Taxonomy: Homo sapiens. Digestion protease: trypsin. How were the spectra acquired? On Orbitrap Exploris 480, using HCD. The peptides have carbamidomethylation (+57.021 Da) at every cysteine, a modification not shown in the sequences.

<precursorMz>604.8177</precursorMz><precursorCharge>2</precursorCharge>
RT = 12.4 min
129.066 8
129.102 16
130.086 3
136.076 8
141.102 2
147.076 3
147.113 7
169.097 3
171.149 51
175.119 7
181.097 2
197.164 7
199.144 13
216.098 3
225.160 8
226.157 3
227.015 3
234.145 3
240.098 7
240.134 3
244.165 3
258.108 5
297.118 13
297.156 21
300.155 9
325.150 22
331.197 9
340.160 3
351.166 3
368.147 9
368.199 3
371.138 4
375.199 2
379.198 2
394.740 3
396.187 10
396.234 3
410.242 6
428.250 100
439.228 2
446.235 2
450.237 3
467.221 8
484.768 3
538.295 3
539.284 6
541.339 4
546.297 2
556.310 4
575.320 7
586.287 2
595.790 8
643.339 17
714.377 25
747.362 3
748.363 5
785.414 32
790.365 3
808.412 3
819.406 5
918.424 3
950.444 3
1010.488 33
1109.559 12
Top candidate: VVN[Ammonia-loss]GAAASQPPSK, 0.70; else anything else, 0.30
Annotation:
* 129.066 = int. GA
* 129.102 = y1-H2O
* 130.086 = y1-NH3
* 147.113 = y1
* 171.149 = a2
* 199.144 = b2
* 216.098 = int. SQ
* 234.145 = y2
* 297.118 = int. N[Ammonia-loss]GAA
* 325.150 = int. VN[Ammonia-loss]GA
* 331.197 = y3
* 410.242 = y4-H2O
* 428.250 = y4
* 538.295 = y5-H2O
* 539.284 = y5-NH3
* 556.310 = y5
* 643.339 = y6
* 714.377 = y7
* 785.414 = y8
* 1010.488 = y11
* 1109.559 = y12